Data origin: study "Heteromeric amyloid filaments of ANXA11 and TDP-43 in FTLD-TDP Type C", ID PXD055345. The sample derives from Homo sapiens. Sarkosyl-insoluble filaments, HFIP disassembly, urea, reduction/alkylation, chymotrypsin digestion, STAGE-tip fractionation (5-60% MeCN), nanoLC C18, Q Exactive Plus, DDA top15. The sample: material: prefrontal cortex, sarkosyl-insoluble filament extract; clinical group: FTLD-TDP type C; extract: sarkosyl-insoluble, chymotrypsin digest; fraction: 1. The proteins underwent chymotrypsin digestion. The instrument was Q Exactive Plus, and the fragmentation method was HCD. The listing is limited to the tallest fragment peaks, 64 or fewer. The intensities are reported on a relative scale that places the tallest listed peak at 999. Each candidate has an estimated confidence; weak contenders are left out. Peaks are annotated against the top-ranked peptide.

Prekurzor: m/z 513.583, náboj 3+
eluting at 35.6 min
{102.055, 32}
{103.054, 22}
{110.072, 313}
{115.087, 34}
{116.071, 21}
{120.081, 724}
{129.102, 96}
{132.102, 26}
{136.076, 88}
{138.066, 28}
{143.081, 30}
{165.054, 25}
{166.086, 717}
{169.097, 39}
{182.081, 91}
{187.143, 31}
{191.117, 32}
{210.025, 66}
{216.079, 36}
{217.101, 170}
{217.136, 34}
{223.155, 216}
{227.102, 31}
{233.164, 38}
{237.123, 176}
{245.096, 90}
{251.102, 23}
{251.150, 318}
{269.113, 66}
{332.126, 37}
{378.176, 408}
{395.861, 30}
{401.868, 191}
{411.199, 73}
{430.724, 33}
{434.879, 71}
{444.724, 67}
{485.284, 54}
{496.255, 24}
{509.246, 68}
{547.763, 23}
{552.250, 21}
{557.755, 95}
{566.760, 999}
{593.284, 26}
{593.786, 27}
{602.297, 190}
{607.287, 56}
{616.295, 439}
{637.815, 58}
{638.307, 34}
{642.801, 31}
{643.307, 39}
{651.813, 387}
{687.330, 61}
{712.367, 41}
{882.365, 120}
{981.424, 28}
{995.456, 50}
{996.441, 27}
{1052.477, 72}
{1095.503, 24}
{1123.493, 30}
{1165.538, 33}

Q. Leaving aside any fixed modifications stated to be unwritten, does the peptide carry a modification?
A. No, nothing to report.

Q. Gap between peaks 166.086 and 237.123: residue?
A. The gap amounts to 71.037; the matching residue is alanine (A) at residue mass 71.037.

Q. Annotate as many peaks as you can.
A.
166.086: y1 +F
237.123: y2 +A
251.150: b2 +HL
444.724: b8²⁺
509.246: b9²⁺ +E
566.760: b10²⁺ +D
616.295: b11²⁺ +V
651.813: b12²⁺ +A
687.330: b13²⁺ +A
557.755: b10-H2O²⁺
607.287: b11-H2O²⁺
642.801: b12-H2O²⁺
223.155: a2
115.087: internal AA-CO
143.081: internal AA
102.055: imm(E)
110.072: imm(H)
120.081: imm(F)
643.307: b12-H2O²⁺ isotope

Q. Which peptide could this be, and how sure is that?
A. HLSAREGHEDVAAF (99%)